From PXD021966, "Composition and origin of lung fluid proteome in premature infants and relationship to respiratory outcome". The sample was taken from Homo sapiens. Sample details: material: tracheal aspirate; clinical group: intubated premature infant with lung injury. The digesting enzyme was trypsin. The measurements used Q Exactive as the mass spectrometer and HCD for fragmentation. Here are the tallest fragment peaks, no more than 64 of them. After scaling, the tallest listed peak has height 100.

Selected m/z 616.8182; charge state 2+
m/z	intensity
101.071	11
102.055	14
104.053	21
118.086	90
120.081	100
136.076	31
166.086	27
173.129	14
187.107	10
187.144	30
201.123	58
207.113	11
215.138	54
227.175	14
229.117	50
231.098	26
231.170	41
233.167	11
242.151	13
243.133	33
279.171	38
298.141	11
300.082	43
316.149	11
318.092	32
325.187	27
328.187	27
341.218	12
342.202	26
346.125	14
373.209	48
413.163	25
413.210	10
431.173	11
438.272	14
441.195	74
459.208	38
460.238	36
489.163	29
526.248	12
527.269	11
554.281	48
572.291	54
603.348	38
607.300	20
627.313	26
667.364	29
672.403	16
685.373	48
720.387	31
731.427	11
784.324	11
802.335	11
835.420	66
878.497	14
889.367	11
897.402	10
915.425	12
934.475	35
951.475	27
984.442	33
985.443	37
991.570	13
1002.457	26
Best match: ETDLLLDDSLV
P(correct): 99%
Formula: C53H89N11O22
From protein: Peroxiredoxin-5, mitochondrial (PRDX5, P30044)
Residues: 160-170
Species: Homo sapiens
Observed mass: 1231.622 Da
Order taken from the database: E1-T2
Labelled peaks: a1 at 102.055, y1 at 118.086, b2 at 231.098, y2 at 231.170, internal-DSL-H2O at 298.141, internal-DDS-H2O at 300.082, internal-DSL at 316.149, internal-DDS at 318.092, internal-DLL at 342.202, b3 at 346.125, b4-H2O at 441.195, b4 at 459.208, b5-H2O at 554.281, b5 at 572.291, b6-H2O at 667.364, b6 at 685.373, b8 at 915.425, b9-H2O at 984.442, b9-H2O+i at 985.443, b9 at 1002.457